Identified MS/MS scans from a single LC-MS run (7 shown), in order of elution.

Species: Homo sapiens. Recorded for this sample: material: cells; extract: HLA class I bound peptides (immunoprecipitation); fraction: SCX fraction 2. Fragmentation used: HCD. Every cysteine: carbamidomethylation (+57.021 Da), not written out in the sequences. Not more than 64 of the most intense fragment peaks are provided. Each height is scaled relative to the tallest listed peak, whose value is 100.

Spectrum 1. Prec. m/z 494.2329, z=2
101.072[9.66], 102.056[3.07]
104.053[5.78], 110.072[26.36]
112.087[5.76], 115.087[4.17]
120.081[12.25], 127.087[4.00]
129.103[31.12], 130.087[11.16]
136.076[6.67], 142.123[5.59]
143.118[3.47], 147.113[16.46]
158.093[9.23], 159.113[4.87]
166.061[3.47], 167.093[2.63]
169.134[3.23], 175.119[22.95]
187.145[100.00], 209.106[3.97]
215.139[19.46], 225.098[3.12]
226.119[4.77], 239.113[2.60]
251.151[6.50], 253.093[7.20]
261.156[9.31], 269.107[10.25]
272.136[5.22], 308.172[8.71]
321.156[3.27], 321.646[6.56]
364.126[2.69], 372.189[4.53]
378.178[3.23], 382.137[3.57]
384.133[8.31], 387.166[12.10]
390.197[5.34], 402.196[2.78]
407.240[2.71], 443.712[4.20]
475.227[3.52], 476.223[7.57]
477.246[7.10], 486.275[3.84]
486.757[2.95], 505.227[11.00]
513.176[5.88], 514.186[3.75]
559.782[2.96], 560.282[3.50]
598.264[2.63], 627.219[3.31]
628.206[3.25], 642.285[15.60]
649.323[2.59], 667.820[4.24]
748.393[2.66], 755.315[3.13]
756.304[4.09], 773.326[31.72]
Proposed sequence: TIMHDENK
Probability correct: 99%
Competing matches: none found
Interpreted peaks:
imm E	102.056
imm M	104.053
imm H	110.072
y1-H2O+	129.103
y1-NH3+	130.087
y1+	147.113
a2+	187.145
b2+	215.139
internal-HD-CO	225.098
internal-HD	253.093
y2+	261.156
internal-MH	269.107
y5++	321.646
internal-HDE-H2O	364.126
y3-H2O+	372.189
internal-HDE	382.137
internal-MHD	384.133
y6++	387.166
y3+	390.197
y7++	443.712
y4+	505.227
internal-MHDE	513.176
b5+	598.264
y5+	642.285
y6-H2O+	755.315
y6-NH3+	756.304
y6+	773.326

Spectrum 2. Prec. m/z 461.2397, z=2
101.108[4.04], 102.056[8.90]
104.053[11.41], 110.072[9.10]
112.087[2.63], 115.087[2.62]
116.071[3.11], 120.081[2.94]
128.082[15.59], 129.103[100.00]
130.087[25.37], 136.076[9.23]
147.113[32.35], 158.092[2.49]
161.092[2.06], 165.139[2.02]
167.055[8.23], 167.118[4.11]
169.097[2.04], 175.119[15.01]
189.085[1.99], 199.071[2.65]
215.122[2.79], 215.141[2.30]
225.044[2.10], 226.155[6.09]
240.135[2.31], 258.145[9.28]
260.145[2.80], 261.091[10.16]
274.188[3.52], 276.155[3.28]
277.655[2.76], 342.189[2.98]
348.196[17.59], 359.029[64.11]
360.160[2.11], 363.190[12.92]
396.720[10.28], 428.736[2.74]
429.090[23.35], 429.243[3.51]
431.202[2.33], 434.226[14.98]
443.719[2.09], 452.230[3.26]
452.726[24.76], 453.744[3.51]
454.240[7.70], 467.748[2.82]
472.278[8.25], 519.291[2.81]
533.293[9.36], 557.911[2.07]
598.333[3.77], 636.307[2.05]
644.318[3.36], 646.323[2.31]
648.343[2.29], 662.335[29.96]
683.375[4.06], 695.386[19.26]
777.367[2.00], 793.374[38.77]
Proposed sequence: KMEVASEK
Probability correct: 99%
Competing matches: none found
Interpreted peaks:
a1+	101.108
imm E	102.056
imm M	104.053
y1-H2O+	129.103
y1-NH3+	130.087
y1+	147.113
y2-H2O+	258.145
b2+	260.145
y2+	276.155
internal-MEV	360.160
y3+	363.190
y4+	434.226
precursor-H2O++	452.230
precursor-NH3++	452.726
y5+	533.293
y6-H2O+	644.318
b6+	646.323
y6+	662.335
y7+	793.374

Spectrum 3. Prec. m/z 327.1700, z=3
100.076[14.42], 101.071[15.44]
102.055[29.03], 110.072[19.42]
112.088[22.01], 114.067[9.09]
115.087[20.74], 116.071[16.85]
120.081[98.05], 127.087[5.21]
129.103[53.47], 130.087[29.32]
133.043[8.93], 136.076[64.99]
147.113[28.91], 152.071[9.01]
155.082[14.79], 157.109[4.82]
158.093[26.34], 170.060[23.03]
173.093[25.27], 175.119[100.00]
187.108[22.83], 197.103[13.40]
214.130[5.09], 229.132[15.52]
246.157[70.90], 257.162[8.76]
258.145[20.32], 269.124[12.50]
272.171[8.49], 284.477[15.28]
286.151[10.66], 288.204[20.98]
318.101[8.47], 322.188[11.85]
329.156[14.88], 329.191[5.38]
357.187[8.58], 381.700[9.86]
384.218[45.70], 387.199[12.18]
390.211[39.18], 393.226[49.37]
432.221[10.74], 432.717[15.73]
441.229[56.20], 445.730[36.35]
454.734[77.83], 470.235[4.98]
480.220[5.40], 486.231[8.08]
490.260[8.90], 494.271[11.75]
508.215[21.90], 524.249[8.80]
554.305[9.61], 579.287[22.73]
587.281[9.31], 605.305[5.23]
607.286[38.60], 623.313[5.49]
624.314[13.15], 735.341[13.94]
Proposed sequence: AERETFAR
Probability correct: 99%
Competing matches: none found
Interpreted peaks:
imm E	102.055
imm R-NH3	112.088
imm F	120.081
y1-H2O+	157.109
y1-NH3+	158.093
a2+	173.093
y1+	175.119
y2-NH3+	229.132
y2+	246.157
internal-ER	286.151
a3+	329.191
b3+	357.187
y6-NH3++	381.700
internal-RET	387.199
y6++	390.211
y3+	393.226
y7-H2O++	445.730
y7++	454.734
b4+	486.231
y4+	494.271
b5+	587.281
y5-H2O+	605.305
y5+	623.313

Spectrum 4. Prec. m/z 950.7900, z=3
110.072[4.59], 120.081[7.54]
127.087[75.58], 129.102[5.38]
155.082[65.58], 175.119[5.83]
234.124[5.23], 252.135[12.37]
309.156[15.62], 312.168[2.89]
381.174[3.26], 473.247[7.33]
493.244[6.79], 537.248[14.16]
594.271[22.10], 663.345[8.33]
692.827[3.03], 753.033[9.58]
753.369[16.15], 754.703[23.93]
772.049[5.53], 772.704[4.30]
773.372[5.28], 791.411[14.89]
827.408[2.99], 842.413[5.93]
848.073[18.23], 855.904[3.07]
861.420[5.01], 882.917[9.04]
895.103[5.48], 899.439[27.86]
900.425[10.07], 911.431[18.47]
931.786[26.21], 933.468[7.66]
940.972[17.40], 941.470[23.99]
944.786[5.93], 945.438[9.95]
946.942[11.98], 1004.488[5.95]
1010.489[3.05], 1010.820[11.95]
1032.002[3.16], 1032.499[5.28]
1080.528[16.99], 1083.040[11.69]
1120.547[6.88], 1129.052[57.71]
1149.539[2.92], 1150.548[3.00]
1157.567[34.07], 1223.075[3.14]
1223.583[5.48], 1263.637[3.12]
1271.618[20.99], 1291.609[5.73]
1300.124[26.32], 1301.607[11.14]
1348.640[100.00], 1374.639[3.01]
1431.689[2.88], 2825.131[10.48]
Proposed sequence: GPPGPMGPPGLAGPPGESGREGAPGAEGSPGR
Probability correct: 90%
Competing matches: none found
Interpreted peaks:
a2+	127.087
b2+	155.082
y1+	175.119
b3-H2O+	234.124
b3+	252.135
b4+	309.156
y3-NH3+	312.168
internal-PPGE	381.174
y5+	473.247
b6+	537.248
b7+	594.271
y15++	692.827
y9+	827.408
y19++	882.917
y30+++	899.439
y20++	911.431
y31+++	931.786
precursor-H2O+++	944.786
y21++	946.942
y23++	1032.002
y23++ isotope	1032.499
y24++	1080.528
y25-NH3++	1120.547
y25++	1129.052
y26++	1157.567
y27++	1223.075
y13-NH3+	1223.583
y28++	1271.618
y29-NH3++	1291.609
y29++	1300.124
b30-NH3++	1301.607
y30++	1348.640

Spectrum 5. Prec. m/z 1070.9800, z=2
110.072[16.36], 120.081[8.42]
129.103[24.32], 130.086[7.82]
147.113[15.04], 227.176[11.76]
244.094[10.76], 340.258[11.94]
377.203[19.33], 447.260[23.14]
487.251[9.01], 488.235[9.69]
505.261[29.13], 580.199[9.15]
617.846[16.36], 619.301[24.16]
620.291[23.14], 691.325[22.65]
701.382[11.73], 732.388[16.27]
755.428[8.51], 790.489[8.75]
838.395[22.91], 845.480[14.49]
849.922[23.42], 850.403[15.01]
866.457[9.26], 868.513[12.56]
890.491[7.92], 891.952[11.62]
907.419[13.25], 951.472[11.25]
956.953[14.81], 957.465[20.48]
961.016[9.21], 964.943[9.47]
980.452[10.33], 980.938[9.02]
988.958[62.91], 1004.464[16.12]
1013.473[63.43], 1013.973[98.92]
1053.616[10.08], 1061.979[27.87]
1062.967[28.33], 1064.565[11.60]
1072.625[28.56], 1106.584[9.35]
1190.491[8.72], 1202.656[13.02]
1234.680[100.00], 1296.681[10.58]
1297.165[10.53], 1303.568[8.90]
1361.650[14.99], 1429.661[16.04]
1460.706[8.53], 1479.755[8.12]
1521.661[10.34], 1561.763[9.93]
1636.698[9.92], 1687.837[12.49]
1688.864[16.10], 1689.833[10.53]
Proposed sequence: DPDDHTVCHLLFAN[Deamidated]QTEK
Probability correct: 99%
Competing matches: none found
Interpreted peaks:
imm H	110.072
imm F	120.081
y1-H2O+	129.103
y1-NH3+	130.086
y1+	147.113
y3+	377.203
y4-H2O+	487.251
y4-NH3+	488.235
y4+	505.261
b5+	580.199
y5+	620.291
y6+	691.325
y7+	838.395
y14++	849.922
y15++	907.419
y8+	951.472
y16++	964.943
y17-H2O++	1004.464
y17++	1013.473
y17++ isotope	1013.973
precursor-H2O++	1061.979
y9+	1064.565
b10+	1190.491
b11+	1303.568
y11+	1361.650
y12+	1460.706
b13+	1521.661
y13+	1561.763
b14+	1636.698

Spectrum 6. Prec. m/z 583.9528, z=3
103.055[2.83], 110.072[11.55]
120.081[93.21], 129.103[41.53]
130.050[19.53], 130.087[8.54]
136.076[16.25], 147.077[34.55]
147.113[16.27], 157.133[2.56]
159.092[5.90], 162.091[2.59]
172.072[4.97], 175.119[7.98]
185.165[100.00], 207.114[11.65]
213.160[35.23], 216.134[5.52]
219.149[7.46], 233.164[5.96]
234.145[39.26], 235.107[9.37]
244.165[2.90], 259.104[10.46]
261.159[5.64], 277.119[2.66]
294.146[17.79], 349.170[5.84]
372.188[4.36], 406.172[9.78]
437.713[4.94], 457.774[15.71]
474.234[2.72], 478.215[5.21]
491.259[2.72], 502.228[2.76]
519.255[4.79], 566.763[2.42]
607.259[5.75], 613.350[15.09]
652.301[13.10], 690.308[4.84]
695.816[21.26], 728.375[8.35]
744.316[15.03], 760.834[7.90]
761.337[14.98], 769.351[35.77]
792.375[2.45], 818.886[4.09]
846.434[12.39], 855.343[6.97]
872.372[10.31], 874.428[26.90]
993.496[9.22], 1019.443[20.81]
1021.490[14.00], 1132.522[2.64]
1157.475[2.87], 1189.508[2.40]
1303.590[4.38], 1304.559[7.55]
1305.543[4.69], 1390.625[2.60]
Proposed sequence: IVFSGNLFQHQ[Deamidated]EDSK
Probability correct: 99%
Competing matches: none found
Interpreted peaks:
imm H	110.072
imm F	120.081
y1-H2O+	129.103
y1-NH3+	130.087
y1+	147.113
internal-GN	172.072
a2+	185.165
internal-FS-CO	207.114
b2+	213.160
y2-H2O+	216.134
internal-LF-CO	233.164
y2+	234.145
internal-FS	235.107
internal-SGN	259.104
internal-LF	261.159
y3+	349.170
internal-SGNL	372.188
internal-FSGN	406.172
y4+	478.215
y9++	566.763
y5+	607.259
y11++	652.301
y12++	695.816
y6+	744.316
y13-NH3++	760.834
y13++	769.351
y14++	818.886
y7-NH3+	855.343
y7+	872.372
y8+	1019.443
y9+	1132.522
y11+	1303.590
y12+	1390.625

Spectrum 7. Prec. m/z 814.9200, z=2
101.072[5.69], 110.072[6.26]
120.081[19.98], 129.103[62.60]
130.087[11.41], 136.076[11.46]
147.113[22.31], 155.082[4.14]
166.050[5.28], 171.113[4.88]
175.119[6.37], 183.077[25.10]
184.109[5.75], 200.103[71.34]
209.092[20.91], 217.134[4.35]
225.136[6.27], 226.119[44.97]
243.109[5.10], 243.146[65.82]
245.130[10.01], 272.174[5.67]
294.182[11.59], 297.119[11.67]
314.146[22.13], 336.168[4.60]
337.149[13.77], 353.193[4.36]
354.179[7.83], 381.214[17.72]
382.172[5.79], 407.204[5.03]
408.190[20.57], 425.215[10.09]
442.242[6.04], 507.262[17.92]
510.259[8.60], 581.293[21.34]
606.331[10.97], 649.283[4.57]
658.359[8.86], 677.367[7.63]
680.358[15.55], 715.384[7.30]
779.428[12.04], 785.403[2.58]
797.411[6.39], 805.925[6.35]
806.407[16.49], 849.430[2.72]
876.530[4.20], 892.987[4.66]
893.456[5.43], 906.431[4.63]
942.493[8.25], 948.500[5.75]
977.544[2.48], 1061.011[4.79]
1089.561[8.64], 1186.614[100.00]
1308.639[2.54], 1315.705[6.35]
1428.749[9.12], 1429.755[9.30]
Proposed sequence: AQNKPFYVVAESFK at M+1
Probability correct: 90%
Competing matches: none found
Interpreted peaks:
imm Q	101.072
imm F	120.081
y1-H2O+	129.103
y1-NH3+	130.087
imm Y	136.076
y1+	147.113
internal-VA	171.113
b2-NH3+	183.077
b2+	200.103
internal-PF-CO	217.134
internal-QN	243.109
internal-NK	243.146
internal-PF	245.130
y2+	294.182
b3-NH3+	297.119
b3+	314.146
y3+	381.214
internal-PFY	408.190
b7++	425.215
b4+	442.242
internal-PFYV	507.262
y4+	510.259
y5+	581.293
internal-PFYVV	606.331
internal-PFYVVA	677.367
y6+	680.358
y7+	779.428
precursor-NH3++	805.925
b7+	849.430
y8+	942.493
b8+	948.500
y9+	1089.561
y10+	1186.614
y12+	1428.749
y12+ isotope	1429.755